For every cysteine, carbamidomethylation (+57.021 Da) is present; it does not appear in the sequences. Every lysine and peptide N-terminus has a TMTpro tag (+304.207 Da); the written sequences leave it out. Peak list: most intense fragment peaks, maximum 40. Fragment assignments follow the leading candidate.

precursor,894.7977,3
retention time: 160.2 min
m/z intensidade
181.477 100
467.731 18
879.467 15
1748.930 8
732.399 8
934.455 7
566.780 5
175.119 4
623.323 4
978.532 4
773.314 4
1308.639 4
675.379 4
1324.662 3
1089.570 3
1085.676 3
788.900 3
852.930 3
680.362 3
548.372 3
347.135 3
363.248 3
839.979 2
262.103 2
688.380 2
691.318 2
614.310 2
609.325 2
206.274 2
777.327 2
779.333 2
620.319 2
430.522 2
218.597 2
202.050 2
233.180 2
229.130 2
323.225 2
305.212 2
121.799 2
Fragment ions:
  175.119 y1
  675.379 y7
  732.399 y8
  879.467 y9
  978.532 y10
  1324.662 y12
  1748.930 y16
  934.455 b5
  467.731 b5^2
  566.780 b7^2
  623.323 b8^2
  788.900 b10^2
  852.930 b11^2
  229.130 y2-NH3
  1089.570 y11-NH3
  305.212 whole tag
Best candidate: NRDEDPTLLW(diox)QVFGSATGLAR
Confidence: 90%
Mods: dioxidation on W10
Calculated mass: 2681.3734 Da
Error: -0.8 ppm
Bond coverage: 10 of 20
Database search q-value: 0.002

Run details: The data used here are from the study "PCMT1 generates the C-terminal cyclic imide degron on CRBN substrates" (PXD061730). Organisms in this study: Homo sapiens and Mus musculus. Protein cleavage by trypsin. Acquisition details: instrument Orbitrap Eclipse, fragmentation HCD.